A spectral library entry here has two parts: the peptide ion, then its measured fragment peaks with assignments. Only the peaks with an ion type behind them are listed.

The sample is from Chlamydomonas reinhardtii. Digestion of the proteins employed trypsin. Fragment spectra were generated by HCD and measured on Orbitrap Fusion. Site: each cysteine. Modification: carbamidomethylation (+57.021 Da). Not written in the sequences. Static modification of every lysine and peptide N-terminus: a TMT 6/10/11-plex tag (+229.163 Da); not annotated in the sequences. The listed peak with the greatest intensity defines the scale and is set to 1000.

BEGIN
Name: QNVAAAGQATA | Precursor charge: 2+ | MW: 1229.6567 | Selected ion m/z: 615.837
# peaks
#1 (101.071,19) Q immonium
#2 (143.082,33) int AA
#3 (173.092,155) y2-H2O
#4 (186.088,140) int GQ
#5 (191.103,185) y2
#6 (200.103,44) int QA
#7 (230.171,20) cleaved tag
#8 (244.130,111) y3-H2O
#9 (257.125,149) int AGQ
#10 (262.140,27) y3
#11 (328.162,54) int AAGQ
#12 (358.173,23) int GQAT
#13 (358.229,52) b1
#14 (372.188,23) y4-H2O
#15 (429.210,41) y5-H2O
#16 (472.273,128) b2
#17 (500.247,22) y6-H2O
#18 (543.347,82) a3
#19 (571.342,326) b3
#20 (606.833,29) precursor-H2O++
#21 (642.379,650) b4
#22 (685.422,57) a5
#23 (696.394,16) b5-NH3
#24 (713.416,1000) b5
#25 (756.458,39) a6
#26 (784.454,475) b6
#27 (841.475,345) b7
#28 (941.541,67) a8
#29 (969.535,268) b8
#30 (1040.572,76) b9
END
Probability: 99%

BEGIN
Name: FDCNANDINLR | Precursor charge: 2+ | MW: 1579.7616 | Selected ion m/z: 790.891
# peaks
#1 (175.119,380) y1
#2 (230.170,478) cleaved tag
#3 (271.177,110) y2-NH3
#4 (288.203,89) y2
#5 (349.244,84) a1
#6 (377.238,140) b1
#7 (385.218,100) y3-NH3
#8 (402.247,65) y3
#9 (492.266,427) b2
#10 (515.331,797) y4
#11 (652.297,76) b3
#12 (744.399,59) y6
#13 (766.343,226) b4
#14 (781.883,134) precursor-H2O++
#15 (782.381,431) precursor-NH3++
#16 (809.385,61) a5
#17 (815.442,87) y7
#18 (837.377,185) b5
#19 (929.480,89) y8
#20 (951.421,117) b6
#21 (1066.448,1000) b7
#22 (1179.534,131) b8
#23 (1204.536,264) y10
#24 (1293.575,222) b9
END
Probability: 99%

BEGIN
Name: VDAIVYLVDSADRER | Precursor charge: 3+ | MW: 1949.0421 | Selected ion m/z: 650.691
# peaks
#1 (136.076,418) Y immonium
#2 (175.119,265) y1
#3 (230.170,124) cleaved tag
#4 (230.635,652) y3++
#5 (301.244,47) a1
#6 (304.161,62) y2
#7 (329.237,71) b1
#8 (358.177,43) y6-H2O++
#9 (367.183,958) y6++
#10 (424.700,40) y7++
#11 (444.266,186) b2
#12 (460.262,99) y3
#13 (474.228,66) y8++
#14 (515.305,275) b3
#15 (530.774,71) y9++
#16 (558.267,69) y4-NH3
#17 (600.392,50) a4
#18 (612.305,101) y10++
#19 (628.389,680) b4
#20 (629.297,41) y5-NH3
#21 (644.688,174) precursor-H2O+++
#22 (661.842,69) y11++
#23 (715.352,71) y6-H2O
#24 (716.335,165) y6-NH3
#25 (727.457,1000) b5
#26 (733.360,173) y6
#27 (753.904,263) y13++
#28 (811.414,180) y14++
#29 (823.952,88) b13++
#30 (830.380,79) y7-H2O
#31 (831.361,372) y7-NH3
#32 (848.387,143) y7
#33 (888.473,297) b14++
#34 (890.520,652) b6
#35 (929.447,72) y8-H2O
#36 (930.430,306) y8-NH3
#37 (947.459,114) y8
#38 (1003.603,247) b7
#39 (1042.525,39) y9-H2O
#40 (1043.517,144) y9-NH3
#41 (1060.549,60) y9
#42 (1102.666,42) b8
#43 (1206.579,124) y10-NH3
#44 (1217.702,264) b9
#45 (1223.611,49) y10
#46 (1305.649,41) y11-NH3
#47 (1490.795,40) b12
END
Probability: 99%

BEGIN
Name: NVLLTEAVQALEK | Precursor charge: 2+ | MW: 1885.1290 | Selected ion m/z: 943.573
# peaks
#1 (230.170,761) cleaved tag
#2 (344.212,591) b1
#3 (376.277,1000) y1
#4 (415.284,373) a2
#5 (443.280,688) b2
#6 (505.317,340) y2
#7 (556.367,821) b3
#8 (669.450,736) b4
#9 (817.512,429) y5
#10 (899.545,391) b6
#11 (935.067,531) precursor-NH3++
#12 (970.587,360) b7
#13 (987.595,574) y7
#14 (1069.656,562) b8
#15 (1217.688,702) y9
#16 (1330.777,553) y10
END
Probability: 99%